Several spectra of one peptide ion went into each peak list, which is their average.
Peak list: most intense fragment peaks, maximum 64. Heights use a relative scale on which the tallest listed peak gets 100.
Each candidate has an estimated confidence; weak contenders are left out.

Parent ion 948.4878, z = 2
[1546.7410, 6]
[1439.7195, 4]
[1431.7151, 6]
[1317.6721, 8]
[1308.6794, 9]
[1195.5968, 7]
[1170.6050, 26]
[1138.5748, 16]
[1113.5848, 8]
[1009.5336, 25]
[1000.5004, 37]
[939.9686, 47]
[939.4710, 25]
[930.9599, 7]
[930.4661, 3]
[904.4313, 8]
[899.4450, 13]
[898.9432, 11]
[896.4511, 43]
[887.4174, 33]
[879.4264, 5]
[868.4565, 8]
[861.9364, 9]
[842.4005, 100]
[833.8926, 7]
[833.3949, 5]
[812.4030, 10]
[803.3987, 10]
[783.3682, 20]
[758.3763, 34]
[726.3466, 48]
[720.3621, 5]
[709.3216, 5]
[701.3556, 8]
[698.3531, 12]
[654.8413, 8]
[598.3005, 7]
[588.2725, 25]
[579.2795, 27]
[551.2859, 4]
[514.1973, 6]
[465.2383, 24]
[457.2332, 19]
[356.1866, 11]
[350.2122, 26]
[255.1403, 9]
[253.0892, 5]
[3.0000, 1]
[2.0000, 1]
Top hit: VIHDNFGIIEGLMTTVH
Match probability: 99%
Chemical formula: C85H134N22O25S | Theoretical neutral mass: 1894.9611 Da | Protein match: Glyceraldehyde-3-phosphate dehydrogenase 2, cytosolic (GAPC2, Q09054) | Residues the ladder does not order: V16-H17
Ions assigned:
mz,ion
255.1403,y(2)
356.1866,y(3)
457.2332,y(4)
588.2725,y(5)
701.3556,y(6)
758.3763,y(7)
887.4174,y(8)
1000.5004,y(9)
1113.5848,y(10)
1170.6050,y(11)
1317.6721,y(12)
1431.7151,y(13)
1546.7410,y(14)
842.4005,y(15)^2+
898.9432,y(16)^2+
350.2122,b(3)
465.2383,b(4)
579.2795,b(5)
726.3466,b(6)
783.3682,b(7)
896.4511,b(8)
1009.5336,b(9)
1138.5748,b(10)
1195.5968,b(11)
598.3005,b(11)^2+
1308.6794,b(12)
654.8413,b(12)^2+
1439.7195,b(13)
720.3621,b(13)^2+
833.3949,y(15)-H2O^2+
833.8926,y(15)-NH3^2+
709.3216,b(6)-NH3
879.4264,b(8)-NH3
812.4030,b(15)-H2O^2+
861.9364,b(16)-H2O^2+
551.2859,a(5)
698.3531,a(6)
868.4565,a(8)
939.4710,p-H2O^2+
939.9686,p-NH3^2+
253.0892,int HD
514.1973,int HDNF
899.4450,y(16)^2+ 13C

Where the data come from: Source species: Zea mays. Peptides were fragmented with CID.